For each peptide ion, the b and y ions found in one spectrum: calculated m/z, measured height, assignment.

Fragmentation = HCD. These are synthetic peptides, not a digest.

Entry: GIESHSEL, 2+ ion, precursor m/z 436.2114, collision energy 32
132.102	33	y1+
171.113	52	b2+
348.177	3	y3+
407.701	2	y7++
485.235	46	y4+
572.267	35	y5+
611.278	8	b6+
701.310	100	y6+
740.321	11	b7+

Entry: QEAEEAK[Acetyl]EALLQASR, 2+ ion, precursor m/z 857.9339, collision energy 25
175.119	8	y1+
258.108	32	b2+
262.151	24	y2+
329.146	21	b3+
333.188	48	y3+
458.188	18	b4+
461.247	75	y4+
529.304	2	y9++
564.822	3	y10++
571.272	3	b10++
574.331	73	y5+
587.231	14	b5+
629.344	3	y11++
658.268	20	b6+
687.415	47	y6+
693.865	2	y12++
729.383	6	y13++
758.452	69	y7+
828.373	15	b7+
887.495	100	y8+
957.416	14	b8+
1028.453	15	b9+
1057.600	73	y9+
1128.637	68	y10+
1141.537	18	b10+
1254.621	11	b11+
1257.680	43	y11+
1382.680	6	b12+
1386.722	28	y12+
1453.717	4	b13+
1457.759	38	y13+
1586.802	3	y14+

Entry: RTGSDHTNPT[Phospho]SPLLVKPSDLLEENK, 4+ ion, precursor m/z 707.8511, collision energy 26
147.113	11	y1+
261.156	15	y2+
327.651	8	b6++
378.175	21	b7++
390.198	8	y3+
435.197	54	b8++
517.237	13	b5+
522.764	45	y9++
586.812	20	y10++
632.325	10	y5+
636.346	7	y11++
654.006	24	y17+++
695.332	9	b19+++
722.814	38	b13++
745.409	11	y6+
755.343	6	b7+
771.389	14	y20+++
779.357	63	b14++
797.956	14	y14++
828.891	45	b15++
841.472	23	y15++
860.436	6	y7+
869.386	26	b8+
947.468	11	y8+
980.506	19	y17++
1037.527	8	y18++
1044.521	100	y9+
1172.616	10	y10+

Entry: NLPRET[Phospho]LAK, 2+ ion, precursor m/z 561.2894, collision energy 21
147.113	26	y1+
218.150	18	y2+
228.134	39	b2+
331.234	16	y3+
447.726	92	y7++
504.268	14	y8++
610.331	9	b5+
791.345	11	b6+
894.444	100	y7+
904.429	7	b7+
975.466	32	b8+

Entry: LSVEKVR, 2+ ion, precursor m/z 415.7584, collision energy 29
175.119	1	y1+
201.123	33	b2+
266.166	5	y4++
315.700	8	y5++
359.216	1	y6++
531.325	100	y4+
630.393	69	y5+
717.425	86	y6+

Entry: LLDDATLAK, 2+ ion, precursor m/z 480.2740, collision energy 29
147.113	7	y1+
227.175	14	b2+
342.202	2	b3+
367.190	1	y7++
423.732	11	y8++
457.229	1	b4+
503.319	5	y5+
618.346	12	y6+
733.373	100	y7+
813.435	1	b8+
846.457	45	y8+

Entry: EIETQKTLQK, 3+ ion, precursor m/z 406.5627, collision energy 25
147.113	14	y1+
243.134	4	b2+
275.171	5	y2+
309.203	10	y5++
373.232	10	y6++
388.255	9	y3+
423.756	100	y7++
488.277	94	y8++
489.303	23	y4+
544.819	6	y9++
617.398	15	y5+
745.457	4	y6+

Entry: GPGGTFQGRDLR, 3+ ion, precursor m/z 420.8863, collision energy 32
155.081	16	b2+
175.119	11	y1+
212.103	3	b3+
288.203	93	y2+
372.709	1	y6++
403.230	2	y3+
446.243	4	y7++
496.767	4	y8++
525.278	13	y9++
553.789	100	y10++
602.315	2	y11++

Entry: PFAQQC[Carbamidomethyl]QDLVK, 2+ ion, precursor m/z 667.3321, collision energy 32
147.113	100	y1+
245.128	16	b2+
246.181	35	y2+
316.166	13	b3+
359.265	10	y3+
444.224	15	b4+
474.292	14	y4+
572.283	9	b5+
762.381	60	y6+
890.440	87	y7+
975.399	40	b8+
1018.499	75	y8+
1088.483	13	b9+

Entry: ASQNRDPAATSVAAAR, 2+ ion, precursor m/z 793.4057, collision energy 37
159.076	2	b2+
175.119	26	y1+
246.156	4	y2+
317.193	5	y3+
388.230	8	y4+
420.702	2	b8++
456.220	6	b9++
457.756	2	y10++
487.299	4	y5+
506.744	3	b10++
550.260	3	b11++
557.279	8	b5+
574.331	8	y6+
593.320	3	y12++
635.313	3	b13++
672.306	56	b6+
675.378	9	y7+
714.371	3	y14++
746.416	10	y8+
817.453	6	y9+
840.396	4	b8+
911.433	5	b9+
914.505	100	y10+
1012.481	6	b10+
1029.532	16	y11+
1099.513	6	b11+
1198.581	4	b12+
1269.618	4	b13+
1340.655	4	b14+
1411.692	6	b15+